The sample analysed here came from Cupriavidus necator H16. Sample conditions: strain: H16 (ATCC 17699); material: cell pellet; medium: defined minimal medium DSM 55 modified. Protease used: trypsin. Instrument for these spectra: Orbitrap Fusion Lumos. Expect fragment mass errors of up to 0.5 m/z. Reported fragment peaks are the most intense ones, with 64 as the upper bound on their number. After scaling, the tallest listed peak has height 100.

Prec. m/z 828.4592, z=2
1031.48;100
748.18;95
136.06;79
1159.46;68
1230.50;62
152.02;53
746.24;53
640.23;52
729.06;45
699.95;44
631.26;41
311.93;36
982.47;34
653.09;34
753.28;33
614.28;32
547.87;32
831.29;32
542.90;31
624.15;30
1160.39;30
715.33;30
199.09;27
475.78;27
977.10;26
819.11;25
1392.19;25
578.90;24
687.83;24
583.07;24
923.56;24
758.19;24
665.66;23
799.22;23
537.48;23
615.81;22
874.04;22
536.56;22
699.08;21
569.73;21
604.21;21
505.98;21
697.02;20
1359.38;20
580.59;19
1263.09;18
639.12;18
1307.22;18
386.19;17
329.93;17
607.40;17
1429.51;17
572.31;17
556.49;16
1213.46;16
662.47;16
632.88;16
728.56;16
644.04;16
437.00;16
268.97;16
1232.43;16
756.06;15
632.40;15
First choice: IIAQAKAEAEQQVTR, 90%
PTMs: none | Calculated mass: 1654.9002 Da | Matched intensity: 24% | Backbone bonds with an ion: 6 of 14 | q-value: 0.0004 | Organism: Cupriavidus necator | Order not shown by the fragments: A3-Q4, A7-E8, A9-E10, Q11-R15
Interpreted peaks:
1031.48;100 "y9"
748.18;95 "?"
136.06;79 "?"
1159.46;68 "y10"
1230.50;62 "y11"
152.02;53 "?"
746.24;53 "?"
640.23;52 "?"
729.06;45 "?"
699.95;44 "?"
631.26;41 "y5"
311.93;36 "?"
982.47;34 "?"
653.09;34 "?"
753.28;33 "?"
614.28;32 "?"
547.87;32 "?"
831.29;32 "y7"
542.90;31 "?"
624.15;30 "?"
1160.39;30 "y10 13C"
715.33;30 "y13^2"
199.09;27 "a2"
475.78;27 "?"
977.10;26 "?"
819.11;25 "?"
1392.19;25 "?"
578.90;24 "?"
687.83;24 "?"
583.07;24 "?"
923.56;24 "?"
758.19;24 "?"
665.66;23 "?"
799.22;23 "?"
537.48;23 "?"
615.81;22 "y11^2"
874.04;22 "?"
536.56;22 "?"
699.08;21 "?"
569.73;21 "?"
604.21;21 "?"
505.98;21 "?"
697.02;20 "?"
1359.38;20 "?"
580.59;19 "?"
1263.09;18 "?"
639.12;18 "?"
1307.22;18 "?"
386.19;17 "?"
329.93;17 "?"
607.40;17 "?"
1429.51;17 "y13"
572.31;17 "?"
556.49;16 "?"
1213.46;16 "y11-NH3"
662.47;16 "?"
632.88;16 "?"
728.56;16 "?"
644.04;16 "?"
437.00;16 "?"
268.97;16 "?"
1232.43;16 "?"
756.06;15 "?"
632.40;15 "y5 13C"